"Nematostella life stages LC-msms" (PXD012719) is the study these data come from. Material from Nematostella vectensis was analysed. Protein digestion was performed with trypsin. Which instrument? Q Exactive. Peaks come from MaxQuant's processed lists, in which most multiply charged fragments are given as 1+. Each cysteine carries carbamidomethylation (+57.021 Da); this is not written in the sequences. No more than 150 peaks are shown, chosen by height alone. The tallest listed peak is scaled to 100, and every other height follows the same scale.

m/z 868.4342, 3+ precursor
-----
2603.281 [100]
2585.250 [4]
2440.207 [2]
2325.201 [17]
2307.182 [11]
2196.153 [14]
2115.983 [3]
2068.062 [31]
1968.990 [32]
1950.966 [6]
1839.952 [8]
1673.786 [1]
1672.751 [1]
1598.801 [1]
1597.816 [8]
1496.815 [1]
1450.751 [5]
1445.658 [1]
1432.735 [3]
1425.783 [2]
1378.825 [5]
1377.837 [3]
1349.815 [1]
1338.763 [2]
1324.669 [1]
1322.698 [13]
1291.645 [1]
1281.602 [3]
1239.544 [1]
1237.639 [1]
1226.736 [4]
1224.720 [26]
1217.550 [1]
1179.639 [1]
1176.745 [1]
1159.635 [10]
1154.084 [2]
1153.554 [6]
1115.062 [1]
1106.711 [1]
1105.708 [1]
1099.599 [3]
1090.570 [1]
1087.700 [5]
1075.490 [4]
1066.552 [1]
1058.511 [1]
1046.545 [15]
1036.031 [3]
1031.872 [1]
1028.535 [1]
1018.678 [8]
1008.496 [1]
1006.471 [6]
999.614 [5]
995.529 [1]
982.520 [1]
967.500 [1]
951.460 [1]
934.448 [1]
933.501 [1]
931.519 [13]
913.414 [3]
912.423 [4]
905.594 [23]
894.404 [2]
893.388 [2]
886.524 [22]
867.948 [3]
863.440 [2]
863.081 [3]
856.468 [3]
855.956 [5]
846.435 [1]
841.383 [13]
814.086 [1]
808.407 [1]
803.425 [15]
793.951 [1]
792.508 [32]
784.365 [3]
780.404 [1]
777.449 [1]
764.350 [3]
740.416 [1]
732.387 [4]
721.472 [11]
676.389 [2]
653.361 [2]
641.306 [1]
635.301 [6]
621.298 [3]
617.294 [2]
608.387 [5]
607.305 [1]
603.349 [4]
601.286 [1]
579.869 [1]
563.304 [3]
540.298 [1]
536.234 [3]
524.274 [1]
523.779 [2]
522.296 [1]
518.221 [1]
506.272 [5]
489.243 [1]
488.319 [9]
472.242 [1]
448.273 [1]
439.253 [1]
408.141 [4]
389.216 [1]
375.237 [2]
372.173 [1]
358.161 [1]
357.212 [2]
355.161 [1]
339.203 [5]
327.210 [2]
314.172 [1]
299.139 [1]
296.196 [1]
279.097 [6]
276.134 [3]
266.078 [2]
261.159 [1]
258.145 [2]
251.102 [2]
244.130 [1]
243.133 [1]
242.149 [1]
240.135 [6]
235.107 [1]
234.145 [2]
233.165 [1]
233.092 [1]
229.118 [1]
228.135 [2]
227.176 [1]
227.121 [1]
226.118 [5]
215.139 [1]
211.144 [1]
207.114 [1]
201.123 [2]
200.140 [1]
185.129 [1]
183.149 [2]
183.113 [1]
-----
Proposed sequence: YDEKVEELFQYLDKAEDILSR (prob. 0.99)
Mods: none
Theoretical neutral mass: 2602.2803 Da
Explained intensity: 60%
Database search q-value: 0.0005
Measured neutral mass: 2602.281 Da
Order not shown by the fragments: L19-R21
What each peak is: 375.237: y3, 488.319: y4, 603.349: y5, 732.387: y6, 803.425: y7, 931.519: y8, 1046.545: y9, 523.779: y9(2+), 1159.635: y10, 1322.698: y11, 1450.751: y12, 1597.816: y13, 855.956: y14(2+), 1839.952: y15, 1968.990: y16, 2068.062: y17, 2196.153: y18, 2325.201: y19, 2440.207: y20, 279.097: b2, 408.141: b3, 536.234: b4, 635.301: b5, 764.350: b6, 893.388: b7, 1006.471: b8, 1153.554: b9, 1281.602: b10, 641.306: b10(2+), 2115.983: b17, 1028.535: y9-H2O, 1432.735: y12-H2O, 1950.966: y16-H2O, 2307.182: y19-H2O, 1154.084: y19-H2O(2+), 518.221: b4-H2O, 617.294: b5-H2O, 251.102: a2, 607.305: a5, 2603.281: p, 183.113: int(LS-H2O), 200.140: int(KA), 201.123: int(LS), 215.139: int(EL-CO), 227.176: int(IL), 229.118: int(VE), 233.165: int(LF-CO), 240.135: int(EK-H2O), 243.133: int(EL), 244.130: int(DK), 258.145: int(EK), 261.159: int(LF), 276.134: int(FQ), 339.203: int(EKV-H2O), 357.212: int(EKV), 358.161: int(VEE), 389.216: int(LFQ), 472.242: int(DEKV)